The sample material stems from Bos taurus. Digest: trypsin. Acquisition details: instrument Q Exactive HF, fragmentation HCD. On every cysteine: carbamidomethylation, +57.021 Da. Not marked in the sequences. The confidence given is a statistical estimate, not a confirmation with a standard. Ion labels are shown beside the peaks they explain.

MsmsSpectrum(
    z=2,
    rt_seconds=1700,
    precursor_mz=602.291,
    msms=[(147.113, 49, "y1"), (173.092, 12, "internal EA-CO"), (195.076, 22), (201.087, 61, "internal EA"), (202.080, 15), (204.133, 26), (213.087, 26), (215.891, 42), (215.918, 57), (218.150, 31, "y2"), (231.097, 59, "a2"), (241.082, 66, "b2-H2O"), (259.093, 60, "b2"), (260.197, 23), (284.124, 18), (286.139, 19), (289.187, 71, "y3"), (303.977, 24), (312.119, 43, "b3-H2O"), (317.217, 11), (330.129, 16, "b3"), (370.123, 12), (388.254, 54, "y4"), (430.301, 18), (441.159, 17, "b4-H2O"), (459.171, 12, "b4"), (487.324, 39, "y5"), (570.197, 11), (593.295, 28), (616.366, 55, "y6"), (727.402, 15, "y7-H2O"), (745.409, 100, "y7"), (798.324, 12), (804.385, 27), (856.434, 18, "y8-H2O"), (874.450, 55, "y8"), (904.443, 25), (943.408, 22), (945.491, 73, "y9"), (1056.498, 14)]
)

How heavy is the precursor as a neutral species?
Result 1202.567 Da; calc: (m/z − 1.00728) × 2.

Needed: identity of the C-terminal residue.
Lysine (K).

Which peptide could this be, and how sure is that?
EEAEEEVVAAK (firm)

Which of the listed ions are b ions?
b2, b3 and b4.